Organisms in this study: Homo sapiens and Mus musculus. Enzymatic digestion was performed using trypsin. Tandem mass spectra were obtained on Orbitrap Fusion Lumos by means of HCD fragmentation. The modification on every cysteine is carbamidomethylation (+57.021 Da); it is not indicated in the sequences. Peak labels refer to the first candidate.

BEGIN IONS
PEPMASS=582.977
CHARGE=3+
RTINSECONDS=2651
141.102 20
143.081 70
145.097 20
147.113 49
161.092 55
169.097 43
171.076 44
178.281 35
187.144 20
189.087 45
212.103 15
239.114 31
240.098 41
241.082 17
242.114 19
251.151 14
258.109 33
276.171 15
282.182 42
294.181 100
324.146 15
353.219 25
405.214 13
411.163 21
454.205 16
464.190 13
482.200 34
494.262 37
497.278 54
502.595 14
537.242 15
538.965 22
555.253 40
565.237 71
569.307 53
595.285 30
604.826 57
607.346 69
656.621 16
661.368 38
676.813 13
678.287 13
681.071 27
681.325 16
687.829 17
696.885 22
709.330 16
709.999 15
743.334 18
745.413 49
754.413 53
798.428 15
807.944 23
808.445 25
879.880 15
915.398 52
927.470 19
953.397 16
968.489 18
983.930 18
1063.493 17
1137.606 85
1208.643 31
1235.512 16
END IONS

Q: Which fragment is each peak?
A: 147.113 is y1 +K; 661.368 is y6; 798.428 is y7 +H; 927.470 is y8 +E; 1137.606 is y10 +PI; 569.307 is y10 2+; 1208.643 is y11 +A; 604.826 is y11 2+; 696.885 is y13 2+ +AI; 745.413 is y14 2+ +P; 497.278 is y14 3+; 258.109 is b2 +EQ; 240.098 is b2-H2O; 241.082 is b2-NH3; 282.182 is PAI internal; 353.219 is PAIA internal

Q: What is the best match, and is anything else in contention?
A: EQPAIAPIEHALSGWK
How sure: 0.99